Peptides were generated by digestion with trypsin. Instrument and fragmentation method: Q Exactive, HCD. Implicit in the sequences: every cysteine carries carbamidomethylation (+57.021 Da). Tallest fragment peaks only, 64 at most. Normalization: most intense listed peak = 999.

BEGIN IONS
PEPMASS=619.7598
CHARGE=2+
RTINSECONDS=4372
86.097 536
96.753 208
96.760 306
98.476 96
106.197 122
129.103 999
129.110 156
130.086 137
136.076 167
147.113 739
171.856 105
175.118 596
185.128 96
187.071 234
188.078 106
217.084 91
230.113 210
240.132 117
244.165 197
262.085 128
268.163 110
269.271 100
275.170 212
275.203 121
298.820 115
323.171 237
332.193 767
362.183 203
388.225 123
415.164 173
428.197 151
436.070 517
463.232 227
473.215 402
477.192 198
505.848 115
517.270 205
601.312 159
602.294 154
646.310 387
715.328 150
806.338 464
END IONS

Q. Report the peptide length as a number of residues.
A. A total of 10 residues.

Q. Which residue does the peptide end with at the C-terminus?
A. Residue: arginine (R).

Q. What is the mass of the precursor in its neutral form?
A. Using (m/z − 1.00728) × 2, the mass is 1237.505 Da.

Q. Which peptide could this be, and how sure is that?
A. EGVM(+15.99)CEENVR
Chance of being right: 99%

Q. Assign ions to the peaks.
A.
m/z 175.12: y1
m/z 187.07: b2
m/z 388.23: y3
m/z 415.16: b4-H2O
m/z 477.19: y7(2+)
m/z 517.27: y4
m/z 646.31: y5
m/z 806.34: y6

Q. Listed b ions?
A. b2.